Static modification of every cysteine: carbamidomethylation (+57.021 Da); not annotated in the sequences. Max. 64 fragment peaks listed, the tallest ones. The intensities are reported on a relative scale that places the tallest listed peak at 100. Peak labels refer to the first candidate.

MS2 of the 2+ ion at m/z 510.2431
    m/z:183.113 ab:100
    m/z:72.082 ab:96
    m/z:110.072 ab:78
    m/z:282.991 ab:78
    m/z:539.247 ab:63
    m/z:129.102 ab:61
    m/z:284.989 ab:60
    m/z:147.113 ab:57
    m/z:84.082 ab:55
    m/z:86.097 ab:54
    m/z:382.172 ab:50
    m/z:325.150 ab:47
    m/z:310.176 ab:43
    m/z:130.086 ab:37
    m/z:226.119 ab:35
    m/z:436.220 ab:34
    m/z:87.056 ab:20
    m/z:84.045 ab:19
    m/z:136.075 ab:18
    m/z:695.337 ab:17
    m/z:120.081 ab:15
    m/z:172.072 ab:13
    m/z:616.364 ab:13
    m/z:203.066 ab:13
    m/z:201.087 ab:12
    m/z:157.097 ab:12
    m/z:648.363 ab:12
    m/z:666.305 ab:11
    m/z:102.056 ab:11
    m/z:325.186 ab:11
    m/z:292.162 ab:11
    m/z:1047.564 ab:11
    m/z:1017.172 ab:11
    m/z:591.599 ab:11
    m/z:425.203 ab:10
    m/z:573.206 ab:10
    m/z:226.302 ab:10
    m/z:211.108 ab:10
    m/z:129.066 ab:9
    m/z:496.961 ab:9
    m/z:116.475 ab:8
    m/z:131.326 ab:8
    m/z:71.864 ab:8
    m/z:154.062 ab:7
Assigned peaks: 147.113 (y_1), 310.176 (y_2), 425.203 (y_3), 539.247 (y_4), 695.337 (y_6), 211.108 (b_2), 325.150 (b_3), 382.172 (b_4), 129.102 (y_1-H2O), 130.086 (y_1-NH3), 84.045 (a_1), 183.113 (a_2), 157.097 (internal GV), 172.072 (internal NG), 72.082 (Imm-V), 84.082 (Imm-K-NH3), 87.056 (Imm-N), 136.075 (Imm-Y)
Best candidate: (pyro)-QVNGVNDYK 0.99
Mass error: -0.3 ppm; Explained intensity: 57%; Precursor neutral mass: 1018.472 Da

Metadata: Conditions of this sample: organism: Helicobacter pylori. Digest: trypsin.